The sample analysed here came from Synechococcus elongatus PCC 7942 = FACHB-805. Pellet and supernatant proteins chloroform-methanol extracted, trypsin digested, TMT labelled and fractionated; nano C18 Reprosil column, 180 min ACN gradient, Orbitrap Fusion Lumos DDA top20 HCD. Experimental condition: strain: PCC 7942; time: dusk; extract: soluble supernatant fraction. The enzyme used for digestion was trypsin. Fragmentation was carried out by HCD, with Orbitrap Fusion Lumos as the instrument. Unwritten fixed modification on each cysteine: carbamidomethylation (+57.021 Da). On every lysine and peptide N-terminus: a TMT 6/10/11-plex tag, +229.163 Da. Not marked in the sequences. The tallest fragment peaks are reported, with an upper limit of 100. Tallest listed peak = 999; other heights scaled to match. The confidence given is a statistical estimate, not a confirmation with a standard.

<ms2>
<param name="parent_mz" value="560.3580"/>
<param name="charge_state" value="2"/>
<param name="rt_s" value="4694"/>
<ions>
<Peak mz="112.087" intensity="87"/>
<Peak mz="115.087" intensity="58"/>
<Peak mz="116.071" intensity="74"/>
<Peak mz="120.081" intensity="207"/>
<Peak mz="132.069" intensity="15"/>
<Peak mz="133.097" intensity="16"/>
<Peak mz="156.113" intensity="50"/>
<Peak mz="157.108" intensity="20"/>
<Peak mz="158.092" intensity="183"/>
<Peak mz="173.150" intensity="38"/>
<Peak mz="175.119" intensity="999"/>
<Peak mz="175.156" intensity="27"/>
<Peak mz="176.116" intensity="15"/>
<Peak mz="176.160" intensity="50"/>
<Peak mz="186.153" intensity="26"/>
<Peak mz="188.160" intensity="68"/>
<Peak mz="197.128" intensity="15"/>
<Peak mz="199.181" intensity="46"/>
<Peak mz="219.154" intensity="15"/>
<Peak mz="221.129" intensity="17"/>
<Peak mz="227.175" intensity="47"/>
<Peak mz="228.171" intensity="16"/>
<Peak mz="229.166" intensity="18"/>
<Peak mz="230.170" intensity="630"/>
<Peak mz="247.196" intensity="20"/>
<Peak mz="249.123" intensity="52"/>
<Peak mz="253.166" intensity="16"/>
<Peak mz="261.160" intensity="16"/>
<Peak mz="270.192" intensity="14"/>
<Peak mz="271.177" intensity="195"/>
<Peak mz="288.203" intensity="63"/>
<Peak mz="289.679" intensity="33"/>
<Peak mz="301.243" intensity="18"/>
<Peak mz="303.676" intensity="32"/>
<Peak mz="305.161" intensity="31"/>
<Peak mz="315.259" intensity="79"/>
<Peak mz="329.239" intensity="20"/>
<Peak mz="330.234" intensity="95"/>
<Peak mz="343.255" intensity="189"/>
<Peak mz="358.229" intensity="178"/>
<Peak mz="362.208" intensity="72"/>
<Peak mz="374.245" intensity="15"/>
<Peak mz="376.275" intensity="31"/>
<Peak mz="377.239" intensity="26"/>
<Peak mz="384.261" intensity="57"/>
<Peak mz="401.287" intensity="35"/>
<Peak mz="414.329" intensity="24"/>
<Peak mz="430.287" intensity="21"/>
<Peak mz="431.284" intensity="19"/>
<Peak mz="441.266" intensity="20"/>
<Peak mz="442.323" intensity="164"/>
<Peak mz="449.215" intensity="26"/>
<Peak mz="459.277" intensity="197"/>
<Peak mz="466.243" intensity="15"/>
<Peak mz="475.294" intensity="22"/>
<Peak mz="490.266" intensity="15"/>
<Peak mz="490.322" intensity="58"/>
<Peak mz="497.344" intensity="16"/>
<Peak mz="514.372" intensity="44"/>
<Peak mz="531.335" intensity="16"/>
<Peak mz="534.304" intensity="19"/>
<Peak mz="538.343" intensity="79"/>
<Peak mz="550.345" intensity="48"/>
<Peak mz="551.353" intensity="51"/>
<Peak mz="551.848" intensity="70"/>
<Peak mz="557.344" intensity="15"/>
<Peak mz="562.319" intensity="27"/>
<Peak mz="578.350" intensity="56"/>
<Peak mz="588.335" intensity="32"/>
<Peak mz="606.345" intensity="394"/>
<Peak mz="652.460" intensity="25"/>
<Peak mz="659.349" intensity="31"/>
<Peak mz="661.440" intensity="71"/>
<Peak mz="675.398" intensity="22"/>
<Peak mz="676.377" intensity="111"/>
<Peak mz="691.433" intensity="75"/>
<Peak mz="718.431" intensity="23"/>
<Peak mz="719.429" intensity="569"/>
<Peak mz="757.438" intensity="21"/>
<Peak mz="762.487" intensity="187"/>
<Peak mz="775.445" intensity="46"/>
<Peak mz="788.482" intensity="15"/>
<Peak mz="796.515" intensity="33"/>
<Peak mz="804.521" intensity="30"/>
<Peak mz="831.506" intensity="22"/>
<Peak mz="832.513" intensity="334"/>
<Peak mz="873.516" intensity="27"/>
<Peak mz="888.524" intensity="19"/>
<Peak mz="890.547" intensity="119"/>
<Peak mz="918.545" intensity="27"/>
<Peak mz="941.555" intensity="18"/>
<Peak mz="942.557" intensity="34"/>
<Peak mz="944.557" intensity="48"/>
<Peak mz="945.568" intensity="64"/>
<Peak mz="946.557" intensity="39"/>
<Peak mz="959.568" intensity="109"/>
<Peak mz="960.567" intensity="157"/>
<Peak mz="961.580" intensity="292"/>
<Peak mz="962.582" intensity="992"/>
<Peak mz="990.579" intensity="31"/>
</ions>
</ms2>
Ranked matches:
#1 QTFLLLR: 0.99
PTMs: only the fixed ones; Chemical formula: C50[13C]4H91N12[15N]O12; Monoisotopic mass: 1118.7015 Da; Share of listed intensity explained: 58%; Backbone bonds with an ion: 6 of 6; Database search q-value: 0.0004; From protein: Group3 RNA polymerase sigma factor SigF (Synpcc7942_1510, Q31N29); Location: 12-18; Taxon: Synechococcus elongatus; Neutral mass: 1118.701 Da
Marked peaks: 175.12 is y1 +R; 288.20 is y2 +L; 401.29 is y3 +L; 514.37 is y4 +L; 661.44 is y5 +F; 762.49 is y6 +T; 358.23 is b1 +Q; 459.28 is b2 +T; 606.35 is b3 +F; 719.43 is b4 +L; 832.51 is b5 +L; 157.11 is y1-H2O; 158.09 is y1-NH3; 270.19 is y2-H2O; 271.18 is y2-NH3; 384.26 is y3-NH3; 497.34 is y4-NH3; 441.27 is b2-H2O; 588.34 is b3-H2O; 330.23 is a1; 431.28 is a2; 578.35 is a3; 691.43 is a4; 804.52 is a5; 551.35 is p-H2O^2; 551.85 is p-NH3^2; 199.18 is LL-CO internal; 221.13 is TF-CO internal; 227.18 is LL internal; 249.12 is TF internal; 261.16 is FL internal; 362.21 is TFL internal; 374.25 is FLL internal; 475.29 is TFLL internal; 112.09 is imm(R-NH3); 120.08 is imm(F); 230.17 is whole tag